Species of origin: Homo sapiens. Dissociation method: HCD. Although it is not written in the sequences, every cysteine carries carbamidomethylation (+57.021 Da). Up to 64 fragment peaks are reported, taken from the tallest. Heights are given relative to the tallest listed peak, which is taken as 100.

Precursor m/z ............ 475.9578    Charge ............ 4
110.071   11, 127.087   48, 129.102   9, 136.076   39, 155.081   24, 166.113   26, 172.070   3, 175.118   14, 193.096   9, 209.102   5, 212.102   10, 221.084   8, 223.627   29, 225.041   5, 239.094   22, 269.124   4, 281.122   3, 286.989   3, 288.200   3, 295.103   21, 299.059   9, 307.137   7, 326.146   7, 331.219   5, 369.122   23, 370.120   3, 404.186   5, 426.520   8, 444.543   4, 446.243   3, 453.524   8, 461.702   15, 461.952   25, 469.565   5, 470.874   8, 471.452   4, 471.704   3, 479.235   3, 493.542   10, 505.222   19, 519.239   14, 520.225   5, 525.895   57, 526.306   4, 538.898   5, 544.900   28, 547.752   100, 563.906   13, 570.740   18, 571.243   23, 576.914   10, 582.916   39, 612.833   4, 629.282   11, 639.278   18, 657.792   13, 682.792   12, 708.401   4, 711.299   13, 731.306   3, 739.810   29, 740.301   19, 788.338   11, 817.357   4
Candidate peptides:
- GPGGGPGGSHMGGNYGDDRR - 99%
PTMs: none
Calculated monoisotopic mass: 1899.8031 Da
Matched intensity: 62%
Cleavages seen: 14 of 19
Source protein: RNA-binding protein FUS (FUS, P35637)
Protein positions: 454-473
Observed mass: 1899.802 Da
Residues the ladder does not order: G12-D17
Assigned peaks: [(175.118, "y1"), (331.219, "y2"), (166.113, "y2^2"), (446.243, "y3"), (223.627, "y3^2"), (505.222, "y9^2"), (570.740, "y10^2"), (639.278, "y11^2"), (426.520, "y11^3"), (682.792, "y12^2"), (711.299, "y13^2"), (739.810, "y14^2"), (493.542, "y14^3"), (788.338, "y15^2"), (525.895, "y15^3"), (544.900, "y16^3"), (563.906, "y17^3"), (582.916, "y18^3"), (461.702, "y19^4"), (155.081, "b2"), (212.102, "b3"), (269.124, "b4"), (326.146, "b5"), (731.306, "y14-17^2"), (127.087, "a2"), (471.452, "p-18^4"), (471.704, "p-17^4"), (172.070, "internal GN"), (110.071, "H immonium"), (136.076, "Y immonium"), (461.952, "y19^4 13C"), (571.243, "y10^2 13C")]